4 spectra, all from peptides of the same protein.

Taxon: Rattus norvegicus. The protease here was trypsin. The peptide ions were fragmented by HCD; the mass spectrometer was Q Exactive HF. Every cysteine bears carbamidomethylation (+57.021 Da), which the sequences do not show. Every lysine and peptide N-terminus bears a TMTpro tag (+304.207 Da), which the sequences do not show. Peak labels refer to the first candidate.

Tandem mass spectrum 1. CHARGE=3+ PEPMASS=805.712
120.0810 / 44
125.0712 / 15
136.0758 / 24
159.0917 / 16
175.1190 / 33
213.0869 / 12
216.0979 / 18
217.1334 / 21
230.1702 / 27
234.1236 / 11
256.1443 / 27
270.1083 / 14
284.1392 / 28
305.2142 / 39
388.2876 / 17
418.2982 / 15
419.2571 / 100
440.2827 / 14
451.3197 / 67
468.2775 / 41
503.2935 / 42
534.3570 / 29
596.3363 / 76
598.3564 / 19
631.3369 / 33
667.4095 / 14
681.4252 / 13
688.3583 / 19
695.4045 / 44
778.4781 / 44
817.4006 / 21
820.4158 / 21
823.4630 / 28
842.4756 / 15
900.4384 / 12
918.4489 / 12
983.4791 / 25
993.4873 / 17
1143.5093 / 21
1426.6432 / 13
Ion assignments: [(175.1190, "y(1) +R"), (503.2935, "y(4) +SQL"), (820.4158, "y(7) +TTD"), (983.4791, "y(8) +Y"), (1143.5093, "y(9) +C"), (1426.6432, "y(11) +PW"), (419.2571, "b(1) +N"), (631.3369, "b(3) +PD"), (688.3583, "b(4) +G"), (817.4006, "b(5) +E"), (918.4489, "b(6) +T"), (900.4384, "b(6)-H2O"), (270.1083, "internal PDG"), (136.0758, "imm. Y"), (159.0917, "imm. W"), (305.2142, "intact tag")]
Interpretation: NPDGETAPWCYTTDSQLR
Probability: 99%
Other candidates: nothing close

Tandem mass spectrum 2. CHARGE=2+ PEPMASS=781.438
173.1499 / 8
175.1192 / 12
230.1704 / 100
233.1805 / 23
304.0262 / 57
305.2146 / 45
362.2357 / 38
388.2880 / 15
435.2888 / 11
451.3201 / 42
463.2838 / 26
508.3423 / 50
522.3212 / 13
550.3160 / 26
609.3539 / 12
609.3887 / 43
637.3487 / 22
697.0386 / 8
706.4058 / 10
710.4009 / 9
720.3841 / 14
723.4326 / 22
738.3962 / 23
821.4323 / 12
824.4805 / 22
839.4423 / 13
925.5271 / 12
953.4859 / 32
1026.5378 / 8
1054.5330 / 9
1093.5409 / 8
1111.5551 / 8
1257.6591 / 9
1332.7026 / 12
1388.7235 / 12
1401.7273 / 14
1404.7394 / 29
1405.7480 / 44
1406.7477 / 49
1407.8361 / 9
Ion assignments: [(451.3201, "y(1) +K"), (508.3423, "y(2) +G"), (609.3887, "y(3) +T"), (723.4326, "y(4) +N"), (824.4805, "y(5) +T"), (925.5271, "y(6) +T"), (362.2357, "b(1) +G"), (463.2838, "b(2) +T"), (550.3160, "b(3) +S"), (637.3487, "b(4) +S"), (738.3962, "b(5) +T"), (839.4423, "b(6) +T"), (953.4859, "b(7) +N"), (1054.5330, "b(8) +T"), (1111.5551, "b(9) +G"), (706.4058, "y(4)-NH3"), (720.3841, "b(5)-H2O"), (821.4323, "b(6)-H2O"), (1093.5409, "b(9)-H2O"), (435.2888, "a(2)"), (522.3212, "a(3)"), (609.3539, "a(4)"), (710.4009, "a(5)"), (1026.5378, "a(8)"), (305.2146, "intact tag")]
Interpretation: GTSSTTNTGK
Probability: 99%
Other candidates: nothing close

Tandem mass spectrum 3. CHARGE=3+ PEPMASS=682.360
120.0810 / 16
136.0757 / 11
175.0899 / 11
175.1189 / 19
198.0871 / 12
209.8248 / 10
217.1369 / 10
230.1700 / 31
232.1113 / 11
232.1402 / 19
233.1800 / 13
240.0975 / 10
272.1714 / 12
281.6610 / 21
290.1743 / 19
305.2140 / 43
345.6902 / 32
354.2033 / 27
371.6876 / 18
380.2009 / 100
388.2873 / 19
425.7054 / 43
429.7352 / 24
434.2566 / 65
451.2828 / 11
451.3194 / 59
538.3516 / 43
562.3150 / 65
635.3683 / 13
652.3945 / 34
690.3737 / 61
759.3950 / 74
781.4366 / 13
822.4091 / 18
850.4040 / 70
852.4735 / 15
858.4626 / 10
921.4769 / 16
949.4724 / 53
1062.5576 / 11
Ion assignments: [(451.3194, "y(1) +K"), (538.3516, "y(2) +S"), (652.3945, "y(3) +N"), (781.4366, "y(4) +E"), (852.4735, "y(5) +A"), (434.2566, "b(1) +E"), (562.3150, "b(2) +Q"), (690.3737, "b(3) +Q"), (850.4040, "b(4) +C"), (949.4724, "b(5) +V"), (1062.5576, "b(6) +I"), (635.3683, "y(3)-NH3"), (822.4091, "a(4)"), (921.4769, "a(5)"), (305.2140, "intact tag")]
Interpretation: EQQCVIMAENSK
Probability: 99%
Other candidates: nothing close

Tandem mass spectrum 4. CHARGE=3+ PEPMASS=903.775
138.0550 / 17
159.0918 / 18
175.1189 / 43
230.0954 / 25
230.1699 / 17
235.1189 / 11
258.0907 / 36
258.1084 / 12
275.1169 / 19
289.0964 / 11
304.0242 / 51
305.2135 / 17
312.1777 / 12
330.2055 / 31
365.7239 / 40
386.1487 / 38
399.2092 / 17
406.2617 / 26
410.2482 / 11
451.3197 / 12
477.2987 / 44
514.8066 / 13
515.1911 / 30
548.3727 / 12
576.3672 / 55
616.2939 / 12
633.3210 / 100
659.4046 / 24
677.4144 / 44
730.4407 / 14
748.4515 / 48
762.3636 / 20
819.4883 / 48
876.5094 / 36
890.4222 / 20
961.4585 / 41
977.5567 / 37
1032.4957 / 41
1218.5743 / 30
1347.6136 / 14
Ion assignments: [(175.1189, "y(1) +R"), (312.1777, "y(2) +H"), (399.2092, "y(3) +S"), (633.3210, "y(5) +PH"), (762.3636, "y(6) +E"), (890.4222, "y(7) +Q"), (961.4585, "y(8) +A"), (1032.4957, "y(9) +A"), (1218.5743, "y(10) +W"), (1347.6136, "y(11) +E"), (406.2617, "b(1) +T"), (477.2987, "b(2) +A"), (576.3672, "b(3) +V"), (677.4144, "b(4) +T"), (748.4515, "b(5) +A"), (819.4883, "b(6) +A"), (876.5094, "b(7) +G"), (977.5567, "b(8) +T"), (616.2939, "y(5)-NH3"), (659.4046, "b(4)-H2O"), (730.4407, "b(5)-H2O"), (548.3727, "a(3)"), (230.0954, "internal PC-CO"), (235.1189, "internal PH"), (258.0907, "internal PC"), (258.1084, "internal QE"), (289.0964, "internal CQ"), (386.1487, "internal PCQ"), (515.1911, "internal PCQE"), (159.0918, "imm. W"), (305.2135, "intact tag")]
Interpretation: TAVTAAGTPCQEWAAQEPHSHR
Probability: 99%
Other candidates: nothing close

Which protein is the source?
Plasminogen (Plg, Q01177).

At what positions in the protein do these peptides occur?
EQQCVIMAENSK (70-81), NPDGETAPWCYTTDSQLR (326-343), GTSSTTNTGK (386-395), TAVTAAGTPCQEWAAQEPHSHR (493-514).

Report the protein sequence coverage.
That is 62 of 812 residues, so 8%.